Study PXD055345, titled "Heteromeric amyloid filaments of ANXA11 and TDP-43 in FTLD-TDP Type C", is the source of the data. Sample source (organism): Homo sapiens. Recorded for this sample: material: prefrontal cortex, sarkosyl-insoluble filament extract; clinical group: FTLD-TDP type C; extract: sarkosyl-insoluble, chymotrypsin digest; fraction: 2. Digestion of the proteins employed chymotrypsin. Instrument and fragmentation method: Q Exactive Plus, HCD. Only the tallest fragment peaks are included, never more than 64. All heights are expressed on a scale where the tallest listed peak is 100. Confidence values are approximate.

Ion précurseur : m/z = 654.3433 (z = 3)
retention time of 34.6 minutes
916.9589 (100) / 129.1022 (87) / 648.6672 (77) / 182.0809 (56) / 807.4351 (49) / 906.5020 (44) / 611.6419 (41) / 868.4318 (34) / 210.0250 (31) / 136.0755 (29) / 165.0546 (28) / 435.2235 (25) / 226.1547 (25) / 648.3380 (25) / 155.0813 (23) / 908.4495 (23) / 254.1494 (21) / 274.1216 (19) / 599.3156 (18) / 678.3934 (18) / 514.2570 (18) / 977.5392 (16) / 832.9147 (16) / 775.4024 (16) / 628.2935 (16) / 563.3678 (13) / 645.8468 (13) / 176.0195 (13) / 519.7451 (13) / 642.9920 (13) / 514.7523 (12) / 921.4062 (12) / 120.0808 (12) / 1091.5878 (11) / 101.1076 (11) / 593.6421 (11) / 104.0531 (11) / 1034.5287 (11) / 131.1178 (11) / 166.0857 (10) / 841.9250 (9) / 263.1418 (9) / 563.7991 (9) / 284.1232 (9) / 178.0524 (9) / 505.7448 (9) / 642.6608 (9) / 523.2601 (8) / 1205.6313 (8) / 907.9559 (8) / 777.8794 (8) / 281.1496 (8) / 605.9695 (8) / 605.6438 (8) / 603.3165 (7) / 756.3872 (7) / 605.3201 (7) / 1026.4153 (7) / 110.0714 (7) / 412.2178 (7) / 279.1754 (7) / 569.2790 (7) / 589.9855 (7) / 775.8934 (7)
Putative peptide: KPADSEKNNAVEDRKLF
ID confidence: near certain, 99%
Modifications: none | Formula: C84H137N25O29 | Backbone bonds with an ion: 15 of 16 | Protein's organism: Homo sapiens | Observed mass: 1960.008 Da | Cleavage: one end was not made by the enzyme | Order not shown by the fragments: S5-E6
Peak labels: 101.1076: a1+, 120.0808: imm F, 166.0857: y1+, 226.1547: b2+, 284.1232: int(PAD), 412.2178: b4+, 519.7451: b10-NH3++, 563.3678: y4+, 569.2790: b11-NH3++, 603.3165: y10++, 611.6419: y16+++, 628.2935: b6+, 648.3380: prec-H2O+++, 648.6672: prec-NH3+++, 678.3934: y5+, 756.3872: b7+, 775.4024: y13++, 777.8794: b14++, 807.4351: y6+, 832.9147: y14++, 841.9250: b15++, 868.4318: y15++, 906.5020: y7+, 907.9559: y16-H2O++, 908.4495: y16-NH3++, 916.9589: y16++, 977.5392: y8+, 1091.5878: y9+, 1205.6313: y10+